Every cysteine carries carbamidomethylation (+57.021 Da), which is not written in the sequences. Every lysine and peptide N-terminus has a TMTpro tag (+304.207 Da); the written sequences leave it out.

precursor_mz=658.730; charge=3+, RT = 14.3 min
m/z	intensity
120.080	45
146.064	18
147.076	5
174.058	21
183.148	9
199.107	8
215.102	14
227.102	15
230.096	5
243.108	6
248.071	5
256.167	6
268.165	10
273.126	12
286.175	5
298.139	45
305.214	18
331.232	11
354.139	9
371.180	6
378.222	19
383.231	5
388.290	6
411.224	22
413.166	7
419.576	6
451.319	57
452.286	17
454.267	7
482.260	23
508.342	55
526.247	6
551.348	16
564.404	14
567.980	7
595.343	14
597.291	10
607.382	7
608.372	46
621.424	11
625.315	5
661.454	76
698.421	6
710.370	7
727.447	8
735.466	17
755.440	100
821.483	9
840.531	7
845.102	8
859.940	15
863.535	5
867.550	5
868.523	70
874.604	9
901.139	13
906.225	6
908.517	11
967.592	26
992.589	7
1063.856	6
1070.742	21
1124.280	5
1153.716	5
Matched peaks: 755.440 b4, 661.454 y3, 868.523 b5, 451.319 y1, 608.372 b3, 120.080 imm F, 967.592 b6, 305.214 cleaved tag, 452.286 b1, 551.348 b2, 564.404 y2, 908.517 y5, 331.232 y3^2, 268.165 int VVS-H2O, 821.483 y4, 727.447 a4, 840.531 a5, 286.175 int VVS, 248.071 int SC
Match: FVGFIVVSCPLK - 0.99
Mods: only the fixed ones | Chemical formula: C82[13C]14H154N16[15N]4O21S | Matched intensity: 51% | Cleavages seen: 11 of 11 | Observed mass: 1973.168 Da | Order not shown by the fragments: none

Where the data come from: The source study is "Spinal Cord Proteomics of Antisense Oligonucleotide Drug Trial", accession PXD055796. The biological source of the sample is Homo sapiens. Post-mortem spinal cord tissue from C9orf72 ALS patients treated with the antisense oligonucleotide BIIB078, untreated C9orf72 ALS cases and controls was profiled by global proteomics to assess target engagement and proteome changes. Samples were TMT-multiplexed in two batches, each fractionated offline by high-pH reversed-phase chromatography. The proteins had been digested by trypsin. The peptide ions were fragmented by HCD; the mass spectrometer was Orbitrap Astral.